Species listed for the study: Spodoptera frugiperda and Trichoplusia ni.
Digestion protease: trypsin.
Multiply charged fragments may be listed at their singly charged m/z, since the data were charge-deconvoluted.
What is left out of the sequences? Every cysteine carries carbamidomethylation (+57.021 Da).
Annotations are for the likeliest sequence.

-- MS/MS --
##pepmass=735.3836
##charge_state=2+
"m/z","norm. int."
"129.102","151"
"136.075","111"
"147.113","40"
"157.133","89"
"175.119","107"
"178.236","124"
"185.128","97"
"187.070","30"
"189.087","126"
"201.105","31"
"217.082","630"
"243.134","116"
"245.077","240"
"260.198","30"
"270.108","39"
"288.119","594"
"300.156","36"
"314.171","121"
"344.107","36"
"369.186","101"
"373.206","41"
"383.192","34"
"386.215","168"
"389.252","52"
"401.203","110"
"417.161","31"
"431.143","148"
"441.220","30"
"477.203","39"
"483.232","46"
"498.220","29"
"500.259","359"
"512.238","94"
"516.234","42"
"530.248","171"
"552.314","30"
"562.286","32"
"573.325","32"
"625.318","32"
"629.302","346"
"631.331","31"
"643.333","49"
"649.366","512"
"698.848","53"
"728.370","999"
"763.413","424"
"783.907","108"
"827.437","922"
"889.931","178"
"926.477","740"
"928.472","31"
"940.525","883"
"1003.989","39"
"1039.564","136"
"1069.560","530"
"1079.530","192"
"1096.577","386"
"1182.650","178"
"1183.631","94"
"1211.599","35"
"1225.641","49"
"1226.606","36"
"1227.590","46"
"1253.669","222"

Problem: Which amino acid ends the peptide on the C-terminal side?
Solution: Arginine, symbol R.

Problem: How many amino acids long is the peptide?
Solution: Length: 13 residues.

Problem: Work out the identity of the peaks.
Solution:
  728.37 y6
  827.44 y7
  940.53 y8
  217.08 b2
  288.12 b3
  1069.56 y9
  500.26 y4
  629.30 y5
  1182.65 y10
  530.25 b5
  386.22 y3
  189.09 a2
  314.17 int EAL
  243.13 int LE
  401.20 b4
  175.12 y1
  369.19 y3-NH3
  185.13 int AL
  512.24 b5-H2O
  157.13 int AL-CO
  643.33 b6
  483.23 y4-NH3
  373.21 a4
  270.11 b3-H2O
  383.19 b4-H2O
  625.32 b6-H2O

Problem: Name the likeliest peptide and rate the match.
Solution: {"SEALELVVENPNR": "99%"}

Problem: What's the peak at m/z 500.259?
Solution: The ion y4 accounts for m/z 500.259: the last 4 residues (NPNR), charge 1+.

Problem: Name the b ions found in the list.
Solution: b2, b3, b4, b5 and b6.

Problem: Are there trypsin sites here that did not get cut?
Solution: No missed sites.

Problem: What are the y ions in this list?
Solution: y1, y3, y4, y5, y6, y7, y8, y9 and y10.